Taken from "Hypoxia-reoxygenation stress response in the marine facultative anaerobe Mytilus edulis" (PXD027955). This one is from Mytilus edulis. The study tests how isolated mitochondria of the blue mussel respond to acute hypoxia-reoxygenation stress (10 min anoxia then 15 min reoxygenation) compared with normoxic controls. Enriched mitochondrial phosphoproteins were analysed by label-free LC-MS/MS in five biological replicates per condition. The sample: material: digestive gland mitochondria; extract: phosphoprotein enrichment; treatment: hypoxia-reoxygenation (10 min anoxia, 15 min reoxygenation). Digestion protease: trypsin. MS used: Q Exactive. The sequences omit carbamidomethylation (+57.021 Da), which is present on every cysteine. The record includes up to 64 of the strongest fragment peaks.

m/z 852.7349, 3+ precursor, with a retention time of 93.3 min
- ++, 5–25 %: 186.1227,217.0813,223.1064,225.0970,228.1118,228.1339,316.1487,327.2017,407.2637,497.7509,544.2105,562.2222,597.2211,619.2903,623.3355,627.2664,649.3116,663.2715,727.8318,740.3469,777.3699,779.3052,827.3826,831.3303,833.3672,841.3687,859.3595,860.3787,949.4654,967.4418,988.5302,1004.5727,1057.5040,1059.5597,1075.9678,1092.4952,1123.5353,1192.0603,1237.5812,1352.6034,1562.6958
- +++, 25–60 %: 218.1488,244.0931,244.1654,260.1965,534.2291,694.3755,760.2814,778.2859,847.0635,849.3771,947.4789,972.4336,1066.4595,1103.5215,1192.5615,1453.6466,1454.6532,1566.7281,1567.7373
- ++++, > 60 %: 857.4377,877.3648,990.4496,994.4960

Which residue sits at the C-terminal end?
Lysine (K)

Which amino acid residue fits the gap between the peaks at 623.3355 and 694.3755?
That is a gap of 71.0400, so it matches alanine (A) (residue mass 71.0371).

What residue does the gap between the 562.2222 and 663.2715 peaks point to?
The match is threonine (T): gap 101.0493, residue mass 101.0477.

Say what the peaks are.
217.0813	int. TD
223.1064	a(2)
225.0970	int. SH
244.0931	int. NE
260.1965	y(2)
316.1487	int. TDV
407.2637	y(3)
497.7509	y(8)++
534.2291	a(5)
544.2105	b(5)-H2O
562.2222	b(5)
619.2903	y(10)++
623.3355	y(5)
663.2715	b(6)
694.3755	y(6)
760.2814	b(7)-H2O
841.3687	b(15)-H2O++
847.0635	precursor-NH3+++
857.4377	y(7)
859.3595	b(8)-H2O
877.3648	b(8)
972.4336	b(9)-H2O
990.4496	b(9)
994.4960	y(8)
1057.5040	y(18)-H2O++
1066.4595	b(19)-H2O++
1103.5215	b(10)
1123.5353	y(9)
1237.5812	y(10)
1352.6034	y(11)
1453.6466	y(12)
1454.6532	y(12) isotope
1562.6958	b(14)
1566.7281	y(13)
1567.7373	y(13) isotope

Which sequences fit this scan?
YSSSHTDVIITDNEHYASEFLK
Certainty: 99%
Lower-ranked matches: none

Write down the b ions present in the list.
b5, b6, b8, b9, b10 and b14.

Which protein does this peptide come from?
Delta-1-pyrroline-5-carboxylate synthase (MEDL_37784, A0A8S3T1Z1), residues 588 to 609 (not unique: other genes encoding it, 1).